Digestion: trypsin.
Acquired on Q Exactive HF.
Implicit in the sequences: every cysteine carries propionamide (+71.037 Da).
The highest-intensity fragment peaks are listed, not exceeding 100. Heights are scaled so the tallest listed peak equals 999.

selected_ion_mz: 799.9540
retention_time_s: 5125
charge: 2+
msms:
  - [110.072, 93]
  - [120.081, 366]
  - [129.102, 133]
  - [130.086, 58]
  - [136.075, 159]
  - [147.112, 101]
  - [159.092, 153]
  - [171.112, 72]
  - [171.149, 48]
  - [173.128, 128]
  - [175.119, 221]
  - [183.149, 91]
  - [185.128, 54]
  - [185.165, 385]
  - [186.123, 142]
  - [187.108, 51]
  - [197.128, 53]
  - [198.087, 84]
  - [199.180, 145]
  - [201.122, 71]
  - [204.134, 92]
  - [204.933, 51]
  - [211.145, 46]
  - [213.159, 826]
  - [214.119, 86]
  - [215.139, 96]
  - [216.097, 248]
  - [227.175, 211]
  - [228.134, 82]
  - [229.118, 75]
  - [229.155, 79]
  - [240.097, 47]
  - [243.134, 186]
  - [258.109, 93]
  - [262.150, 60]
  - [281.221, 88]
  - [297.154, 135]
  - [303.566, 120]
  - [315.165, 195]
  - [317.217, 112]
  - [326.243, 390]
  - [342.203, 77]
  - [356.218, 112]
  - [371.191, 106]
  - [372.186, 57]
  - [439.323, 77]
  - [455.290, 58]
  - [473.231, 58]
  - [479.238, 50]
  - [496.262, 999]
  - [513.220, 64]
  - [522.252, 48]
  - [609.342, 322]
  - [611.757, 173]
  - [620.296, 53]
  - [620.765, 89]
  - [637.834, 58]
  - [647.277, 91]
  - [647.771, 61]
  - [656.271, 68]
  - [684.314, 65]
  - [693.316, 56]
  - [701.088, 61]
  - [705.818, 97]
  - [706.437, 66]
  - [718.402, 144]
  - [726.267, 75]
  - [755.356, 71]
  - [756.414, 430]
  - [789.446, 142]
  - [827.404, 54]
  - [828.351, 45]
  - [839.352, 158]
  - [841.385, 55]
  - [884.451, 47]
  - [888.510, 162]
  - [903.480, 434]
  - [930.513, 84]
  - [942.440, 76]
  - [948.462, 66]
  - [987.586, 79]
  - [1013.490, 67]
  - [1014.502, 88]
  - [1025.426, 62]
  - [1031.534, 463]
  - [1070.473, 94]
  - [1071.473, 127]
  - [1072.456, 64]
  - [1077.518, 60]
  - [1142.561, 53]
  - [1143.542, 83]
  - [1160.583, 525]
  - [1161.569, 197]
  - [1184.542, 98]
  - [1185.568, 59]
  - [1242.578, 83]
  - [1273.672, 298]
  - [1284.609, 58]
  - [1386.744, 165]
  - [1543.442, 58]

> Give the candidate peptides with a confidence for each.
VLLLEQFFLPHSR
Confidence in the match: 99%

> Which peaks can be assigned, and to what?
Imm-H 110.07
Imm-F 120.08
y1+ 175.12
int. LP-CO 183.15
a2+ 185.17
int. LL-CO 199.18
int. LP 211.15
b2+ 213.16
int. LE-CO 215.14
int. LL 227.18
int. EQ-H2O 240.10
int. LE 243.13
int. EQ 258.11
y2+ 262.15
b3+ 326.24
int. LLE 356.22
int. LEQ 371.19
b4+ 439.32
y4-NH3+ 479.24
y4+ 496.26
y5+ 609.34
y6+ 756.41
y7+ 903.48
y8+ 1031.53
y9-H2O+ 1142.56
y9+ 1160.58
y10+ 1273.67
y11+ 1386.74

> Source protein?
Peroxisomal sarcosine oxidase (PIPOX, Q29RU9), residues 33 to 45.

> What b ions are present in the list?
b2, b3 and b4.

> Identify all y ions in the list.
y1, y2, y4, y5, y6, y7, y8, y9, y10 and y11.